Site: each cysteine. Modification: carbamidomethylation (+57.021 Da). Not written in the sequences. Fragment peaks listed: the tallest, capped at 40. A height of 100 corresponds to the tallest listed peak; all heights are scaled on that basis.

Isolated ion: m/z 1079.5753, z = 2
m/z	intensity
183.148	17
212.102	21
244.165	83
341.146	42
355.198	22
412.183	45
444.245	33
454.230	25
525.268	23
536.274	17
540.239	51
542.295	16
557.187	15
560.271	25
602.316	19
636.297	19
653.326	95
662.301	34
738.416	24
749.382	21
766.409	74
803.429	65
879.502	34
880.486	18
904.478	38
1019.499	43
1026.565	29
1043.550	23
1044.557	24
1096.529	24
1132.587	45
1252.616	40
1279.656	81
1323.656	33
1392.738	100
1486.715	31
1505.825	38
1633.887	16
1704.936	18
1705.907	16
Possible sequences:
* IPNEAQIIFLDTPGIYEPK: 0.99
Formula: C101H156N22O30
Calculated mass: 2157.1358 Da
Matched intensity: 77%
Species: Aquifex aeolicus
Observed mass: 2157.136 Da
Termini: one end was not made by the enzyme
Order not fixed by the main ion series: I1-E4, P13-I15, Y16-E17, P18-K19
Interpreted peaks:
a2	183.148
int(PN)	212.102
y2	244.165
int(PNE)	341.146
y3-H2O	355.198
int(PNEA)	412.183
b4	454.230
b5	525.268
y4	536.274
int(PNEAQ)	540.239
int(PGIYE)	560.271
b6-NH3	636.297
b6	653.326
a7	738.416
b7-NH3	749.382
b7	766.409
y7	803.429
b8	879.502
y8	904.478
y9	1019.499
b9	1026.565
y10	1132.587
y11	1279.656
y12	1392.738
y13	1505.825
y14	1633.887
y15	1704.936

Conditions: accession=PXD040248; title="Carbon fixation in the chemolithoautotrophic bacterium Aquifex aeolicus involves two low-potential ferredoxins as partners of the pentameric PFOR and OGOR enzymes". The origin of the sample is Aquifex aeolicus. Experimental condition: strain: VF5; material: cells; medium: SME mineral medium with thiosulfate under H2/CO2; time: late exponential phase; extract: total protein extract (5% SDS), S-Trap digestion. Proteins were subjected to digestion with trypsin. For these measurements the instrument was Q Exactive and fragmentation was done by HCD.